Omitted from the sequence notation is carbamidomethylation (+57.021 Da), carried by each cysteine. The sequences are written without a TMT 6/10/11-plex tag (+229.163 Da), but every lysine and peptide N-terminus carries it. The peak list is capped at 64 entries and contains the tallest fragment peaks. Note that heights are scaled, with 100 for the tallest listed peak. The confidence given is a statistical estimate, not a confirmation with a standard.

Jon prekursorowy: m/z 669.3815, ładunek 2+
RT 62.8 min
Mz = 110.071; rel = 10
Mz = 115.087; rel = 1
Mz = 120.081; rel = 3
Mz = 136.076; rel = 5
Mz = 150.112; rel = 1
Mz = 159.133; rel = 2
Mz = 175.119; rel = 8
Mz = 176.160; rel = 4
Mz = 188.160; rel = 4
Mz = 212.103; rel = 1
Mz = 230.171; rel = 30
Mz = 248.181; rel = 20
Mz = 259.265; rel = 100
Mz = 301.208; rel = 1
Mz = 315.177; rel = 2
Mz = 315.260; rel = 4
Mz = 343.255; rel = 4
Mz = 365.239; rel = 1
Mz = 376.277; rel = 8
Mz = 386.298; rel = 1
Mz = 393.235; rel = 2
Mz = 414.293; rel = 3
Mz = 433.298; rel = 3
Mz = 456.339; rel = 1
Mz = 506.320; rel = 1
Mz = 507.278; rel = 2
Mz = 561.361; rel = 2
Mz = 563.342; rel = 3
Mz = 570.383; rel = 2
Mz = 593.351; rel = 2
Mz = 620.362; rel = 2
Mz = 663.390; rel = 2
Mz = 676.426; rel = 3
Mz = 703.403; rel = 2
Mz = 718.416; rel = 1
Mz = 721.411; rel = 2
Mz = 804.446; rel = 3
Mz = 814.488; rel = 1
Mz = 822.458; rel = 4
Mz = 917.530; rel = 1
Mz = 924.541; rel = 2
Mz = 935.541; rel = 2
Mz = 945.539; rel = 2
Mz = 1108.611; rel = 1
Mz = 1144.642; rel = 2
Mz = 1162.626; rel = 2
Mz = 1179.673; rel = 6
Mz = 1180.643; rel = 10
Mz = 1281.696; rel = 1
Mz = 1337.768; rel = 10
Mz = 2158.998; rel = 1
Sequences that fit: {"YNLTTLVER": "90%"}
Modifications: only the fixed ones | Molecular formula: C57[13C]4H101N14[15N]O18 | Theoretical neutral mass: 1336.7554 Da | Share of listed intensity explained: 27% | Bond coverage: 7 of 8 | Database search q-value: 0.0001 | Species: Bacillus subtilis | Neutral mass: 1336.748 Da | Order not fixed by the main ion series: V7-E8
Peak assignments:
Mz = 110.071; rel = 10; assignment = ?
Mz = 115.087; rel = 1; assignment = ?
Mz = 120.081; rel = 3; assignment = ?
Mz = 136.076; rel = 5; assignment = imm Y
Mz = 150.112; rel = 1; assignment = ?
Mz = 159.133; rel = 2; assignment = ?
Mz = 175.119; rel = 8; assignment = y1
Mz = 176.160; rel = 4; assignment = ?
Mz = 188.160; rel = 4; assignment = ?
Mz = 212.103; rel = 1; assignment = ?
Mz = 230.171; rel = 30; assignment = intact tag
Mz = 248.181; rel = 20; assignment = ?
Mz = 259.265; rel = 100; assignment = ?
Mz = 301.208; rel = 1; assignment = ?
Mz = 315.177; rel = 2; assignment = ?
Mz = 315.260; rel = 4; assignment = ?
Mz = 343.255; rel = 4; assignment = ?
Mz = 365.239; rel = 1; assignment = a1
Mz = 376.277; rel = 8; assignment = ?
Mz = 386.298; rel = 1; assignment = ?
Mz = 393.235; rel = 2; assignment = b1
Mz = 414.293; rel = 3; assignment = ?
Mz = 433.298; rel = 3; assignment = ?
Mz = 456.339; rel = 1; assignment = ?
Mz = 506.320; rel = 1; assignment = ?
Mz = 507.278; rel = 2; assignment = b2
Mz = 561.361; rel = 2; assignment = ?
Mz = 563.342; rel = 3; assignment = ?
Mz = 570.383; rel = 2; assignment = ?
Mz = 593.351; rel = 2; assignment = ?
Mz = 620.362; rel = 2; assignment = b3
Mz = 663.390; rel = 2; assignment = ?
Mz = 676.426; rel = 3; assignment = ?
Mz = 703.403; rel = 2; assignment = b4-H2O
Mz = 718.416; rel = 1; assignment = y6
Mz = 721.411; rel = 2; assignment = b4
Mz = 804.446; rel = 3; assignment = b5-H2O
Mz = 814.488; rel = 1; assignment = ?
Mz = 822.458; rel = 4; assignment = b5
Mz = 917.530; rel = 1; assignment = b6-H2O
Mz = 924.541; rel = 2; assignment = ?
Mz = 935.541; rel = 2; assignment = b6
Mz = 945.539; rel = 2; assignment = y8
Mz = 1108.611; rel = 1; assignment = ?
Mz = 1144.642; rel = 2; assignment = ?
Mz = 1162.626; rel = 2; assignment = ?
Mz = 1179.673; rel = 6; assignment = ?
Mz = 1180.643; rel = 10; assignment = ?
Mz = 1281.696; rel = 1; assignment = ?
Mz = 1337.768; rel = 10; assignment = precursor
Mz = 2158.998; rel = 1; assignment = ?

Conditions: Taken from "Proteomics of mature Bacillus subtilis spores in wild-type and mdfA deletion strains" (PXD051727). The sample derives from Bacillus subtilis PY79. Proteins were proteolysed with trypsin. For these measurements the instrument was Orbitrap Fusion.